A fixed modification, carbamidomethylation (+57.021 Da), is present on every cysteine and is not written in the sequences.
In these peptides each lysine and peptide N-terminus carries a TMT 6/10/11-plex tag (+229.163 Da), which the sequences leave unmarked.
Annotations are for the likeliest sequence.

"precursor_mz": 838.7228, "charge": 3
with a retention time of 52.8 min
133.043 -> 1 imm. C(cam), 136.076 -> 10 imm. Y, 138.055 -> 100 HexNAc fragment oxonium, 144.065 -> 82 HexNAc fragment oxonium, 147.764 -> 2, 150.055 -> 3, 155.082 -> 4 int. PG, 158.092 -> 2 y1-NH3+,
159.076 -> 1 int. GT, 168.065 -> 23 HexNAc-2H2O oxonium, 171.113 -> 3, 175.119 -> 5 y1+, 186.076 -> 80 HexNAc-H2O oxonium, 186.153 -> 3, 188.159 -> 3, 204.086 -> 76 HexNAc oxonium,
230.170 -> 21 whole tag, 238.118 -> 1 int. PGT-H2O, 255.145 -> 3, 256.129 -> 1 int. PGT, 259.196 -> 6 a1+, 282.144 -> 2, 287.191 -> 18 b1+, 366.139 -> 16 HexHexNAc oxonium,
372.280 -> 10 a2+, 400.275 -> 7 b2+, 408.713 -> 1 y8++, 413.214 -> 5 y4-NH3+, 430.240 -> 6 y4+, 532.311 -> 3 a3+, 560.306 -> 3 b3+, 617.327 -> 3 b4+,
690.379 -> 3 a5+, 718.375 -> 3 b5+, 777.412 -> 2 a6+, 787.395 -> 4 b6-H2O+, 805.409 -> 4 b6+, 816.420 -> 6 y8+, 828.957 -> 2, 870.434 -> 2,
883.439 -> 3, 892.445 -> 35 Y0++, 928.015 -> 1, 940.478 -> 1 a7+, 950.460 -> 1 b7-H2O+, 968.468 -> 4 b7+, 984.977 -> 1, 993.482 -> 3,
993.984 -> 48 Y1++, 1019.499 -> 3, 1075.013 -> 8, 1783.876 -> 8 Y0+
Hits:
1) GICGTSYPTTSPGTR with O-linked sugar of composition HexNAc2Hex2 (+730.264 Da); the site is not settled (90%)
Precursor neutral mass: 2513.147 Da

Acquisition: Sampled organism(s): Homo sapiens. Sample conditions: run type: fraction series; strain: HaCaT; material: keratinocyte cell line; extract: Jacalin lectin enriched desialylated O-glycopeptides; method: TMT10plex, Orbitrap Fusion, HCD/ETD; mixed conditions: wild type, GALNT1 knockout, GALNT2 knockout, GALNT3 knockout (three clones each); fraction: high pH fraction 4. Peptides were produced with trypsin as the protease.